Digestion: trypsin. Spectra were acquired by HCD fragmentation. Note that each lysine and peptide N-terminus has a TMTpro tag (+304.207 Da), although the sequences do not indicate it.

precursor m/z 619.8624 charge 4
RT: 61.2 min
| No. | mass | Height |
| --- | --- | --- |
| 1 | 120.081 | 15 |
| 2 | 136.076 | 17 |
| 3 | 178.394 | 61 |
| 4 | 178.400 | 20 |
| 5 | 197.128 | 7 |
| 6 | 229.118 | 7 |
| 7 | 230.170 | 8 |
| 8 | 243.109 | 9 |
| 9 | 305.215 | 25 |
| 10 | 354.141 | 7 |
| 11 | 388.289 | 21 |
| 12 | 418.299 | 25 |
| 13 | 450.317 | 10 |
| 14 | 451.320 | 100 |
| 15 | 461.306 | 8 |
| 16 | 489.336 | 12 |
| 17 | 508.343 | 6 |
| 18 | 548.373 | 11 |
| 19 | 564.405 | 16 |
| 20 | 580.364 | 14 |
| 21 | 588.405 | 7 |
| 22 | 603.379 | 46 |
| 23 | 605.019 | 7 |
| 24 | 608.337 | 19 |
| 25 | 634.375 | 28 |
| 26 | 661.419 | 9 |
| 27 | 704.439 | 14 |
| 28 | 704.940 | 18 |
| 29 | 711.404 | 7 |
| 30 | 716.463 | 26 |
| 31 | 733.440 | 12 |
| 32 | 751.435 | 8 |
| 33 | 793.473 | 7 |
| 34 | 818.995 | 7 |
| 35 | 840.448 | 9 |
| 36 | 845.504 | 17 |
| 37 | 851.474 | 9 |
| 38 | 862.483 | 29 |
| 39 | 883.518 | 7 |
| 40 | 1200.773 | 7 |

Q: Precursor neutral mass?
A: Result 2475.420 Da; calc: (m/z − 1.00728) × 4.

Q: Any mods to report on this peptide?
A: Modifications to report: none.

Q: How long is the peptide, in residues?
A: Length: 16 residues.

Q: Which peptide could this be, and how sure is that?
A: IANIEQNQLLLEDNLK (very strong, 99%)

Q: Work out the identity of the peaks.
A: 451.320 = y1 | 564.405 = y2 | 793.473 = y4 | 418.299 = b1 | 489.336 = b2 | 603.379 = b3 | 716.463 = b4 | 845.504 = b5 | 661.419 = y3-NH3 | 305.215 = whole tag